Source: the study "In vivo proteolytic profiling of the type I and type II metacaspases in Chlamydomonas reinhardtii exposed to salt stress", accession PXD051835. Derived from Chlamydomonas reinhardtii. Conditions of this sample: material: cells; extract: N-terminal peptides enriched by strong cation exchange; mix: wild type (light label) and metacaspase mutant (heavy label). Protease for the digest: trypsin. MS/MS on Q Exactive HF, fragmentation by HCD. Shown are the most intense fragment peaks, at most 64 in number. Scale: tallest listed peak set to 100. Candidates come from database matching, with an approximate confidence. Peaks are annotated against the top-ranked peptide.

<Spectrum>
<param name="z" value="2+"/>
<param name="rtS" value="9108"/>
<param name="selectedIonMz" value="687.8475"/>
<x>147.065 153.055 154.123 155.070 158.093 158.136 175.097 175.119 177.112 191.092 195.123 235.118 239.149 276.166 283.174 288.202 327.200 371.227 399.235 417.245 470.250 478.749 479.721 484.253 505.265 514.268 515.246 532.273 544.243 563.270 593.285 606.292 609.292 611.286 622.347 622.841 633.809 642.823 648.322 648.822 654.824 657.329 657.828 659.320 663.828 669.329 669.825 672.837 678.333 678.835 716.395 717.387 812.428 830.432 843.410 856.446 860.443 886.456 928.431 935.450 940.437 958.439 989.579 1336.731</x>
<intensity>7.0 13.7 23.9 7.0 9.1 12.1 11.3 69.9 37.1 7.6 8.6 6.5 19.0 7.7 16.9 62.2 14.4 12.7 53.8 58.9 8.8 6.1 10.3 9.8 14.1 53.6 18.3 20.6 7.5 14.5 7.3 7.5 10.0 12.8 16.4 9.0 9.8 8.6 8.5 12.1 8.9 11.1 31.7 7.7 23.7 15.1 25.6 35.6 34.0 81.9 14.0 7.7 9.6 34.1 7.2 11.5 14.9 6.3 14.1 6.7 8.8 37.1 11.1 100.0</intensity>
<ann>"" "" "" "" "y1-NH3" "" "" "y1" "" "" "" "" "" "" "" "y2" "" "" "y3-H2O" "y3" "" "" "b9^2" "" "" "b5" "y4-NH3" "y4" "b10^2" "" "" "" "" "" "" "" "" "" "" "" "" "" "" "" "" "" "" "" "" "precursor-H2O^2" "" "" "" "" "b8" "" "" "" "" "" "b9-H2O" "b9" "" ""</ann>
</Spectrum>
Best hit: AADKQSELDELR
Estimated confidence: high
Calculated monoisotopic mass: 1373.6787 Da; Matched intensity: 39%; Bond coverage: 5 of 11; Source protein: Cilia- and flagella-associated protein 45 (CFAP45, A8I9E8); Protein's organism: Chlamydomonas reinhardtii; Measured neutral mass: 1373.680 Da